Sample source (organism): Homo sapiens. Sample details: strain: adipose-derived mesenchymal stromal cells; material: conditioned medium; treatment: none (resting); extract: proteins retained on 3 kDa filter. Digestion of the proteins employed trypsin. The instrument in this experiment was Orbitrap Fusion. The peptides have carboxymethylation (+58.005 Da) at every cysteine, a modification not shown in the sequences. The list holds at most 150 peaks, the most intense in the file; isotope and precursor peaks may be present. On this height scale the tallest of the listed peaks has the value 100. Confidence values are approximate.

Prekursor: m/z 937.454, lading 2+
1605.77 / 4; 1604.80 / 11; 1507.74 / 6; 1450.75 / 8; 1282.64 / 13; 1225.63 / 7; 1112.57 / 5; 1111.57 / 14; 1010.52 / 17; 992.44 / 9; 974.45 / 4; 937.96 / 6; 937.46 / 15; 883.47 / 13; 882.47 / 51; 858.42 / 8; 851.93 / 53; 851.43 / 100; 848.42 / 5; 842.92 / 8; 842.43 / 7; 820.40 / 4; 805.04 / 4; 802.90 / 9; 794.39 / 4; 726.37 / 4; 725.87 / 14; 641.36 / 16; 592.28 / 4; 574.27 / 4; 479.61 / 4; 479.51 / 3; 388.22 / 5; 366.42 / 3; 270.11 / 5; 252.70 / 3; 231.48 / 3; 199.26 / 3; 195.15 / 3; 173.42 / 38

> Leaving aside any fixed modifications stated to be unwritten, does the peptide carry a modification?
No, there is none to report.

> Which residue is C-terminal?
Lysine, i.e. K.

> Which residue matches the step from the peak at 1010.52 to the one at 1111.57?
Observed 101.05, residue mass 101.05, matched to threonine (T).

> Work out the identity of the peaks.
388.22 y4, 641.36 y7, 882.47 y10, 1010.52 y12, 1111.57 y13, 1225.63 y14, 1282.64 y15, 1450.75 y17, 725.87 y17^2, 1507.74 y18, 1604.80 y19, 802.90 y19^2, 851.43 y20^2, 270.11 b3, 592.28 b7, 992.44 b12, 794.39 y19-NH3^2, 842.43 y20-H2O^2, 574.27 b7-H2O, 974.45 b12-H2O, 937.46 prec^2, 726.37 y17^2+i, 842.92 y20-H2O^2+i, 851.93 y20^2+i, 883.47 y10+i, 937.96 prec^2+i, 1112.57 y13+i

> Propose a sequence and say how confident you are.
1. DGPPGPAGNTGAPGSPGVSGPK (prob. 99%)

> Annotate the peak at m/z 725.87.
The identity of the m/z 725.87 peak is y17^2: the last 17 residues (PAGNTGAPGSPGVSGPK), charge 2+.

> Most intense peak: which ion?
The m/z 851.43 peak is y20^2, meaning the last 20 residues (PPGPAGNTGAPGSPGVSGPK), charge 2+.

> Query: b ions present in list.
b3, b7 and b12.

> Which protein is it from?
Collagen alpha-1(III) chain (COL3A1, P02461), residues 902 to 923.